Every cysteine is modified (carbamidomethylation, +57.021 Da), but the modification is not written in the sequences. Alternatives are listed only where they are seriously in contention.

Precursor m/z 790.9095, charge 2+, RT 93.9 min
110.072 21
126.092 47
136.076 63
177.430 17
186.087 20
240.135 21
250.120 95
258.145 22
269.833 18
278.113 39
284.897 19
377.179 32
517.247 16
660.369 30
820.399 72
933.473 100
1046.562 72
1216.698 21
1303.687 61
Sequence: NYSK(ac)LLCGLLSDR (confidence 0.99)
PTMs: acetylation on K4
Formula: C68H113N19O22S
Calculated monoisotopic mass: 1579.8028 Da
Precursor mass error: +1.0 ppm
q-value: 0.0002
From protein: Macrophage migration inhibitory factor (Mif, P34884)
Protein positions: 75-87
Order not shown by the fragments: N1-Y2, S3-K4, G8-L10, S11-R13
What each peak is:
110.072 21 ?
126.092 47 Imm-K(ac)-17
136.076 63 Imm-Y
177.430 17 ?
186.087 20 ?
240.135 21 internal SK(ac)-18
250.120 95 a2
258.145 22 internal SK(ac)
269.833 18 ?
278.113 39 b2
284.897 19 ?
377.179 32 y3
517.247 16 b4-18
660.369 30 y6
820.399 72 y7
933.473 100 y8
1046.562 72 y9
1216.698 21 ?
1303.687 61 y11

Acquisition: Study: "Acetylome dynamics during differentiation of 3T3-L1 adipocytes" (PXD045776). Species: Mus musculus. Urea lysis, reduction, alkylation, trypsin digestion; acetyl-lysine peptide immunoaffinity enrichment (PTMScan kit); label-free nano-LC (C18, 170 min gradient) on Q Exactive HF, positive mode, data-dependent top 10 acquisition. Protease used: trypsin. Run on Q Exactive HF.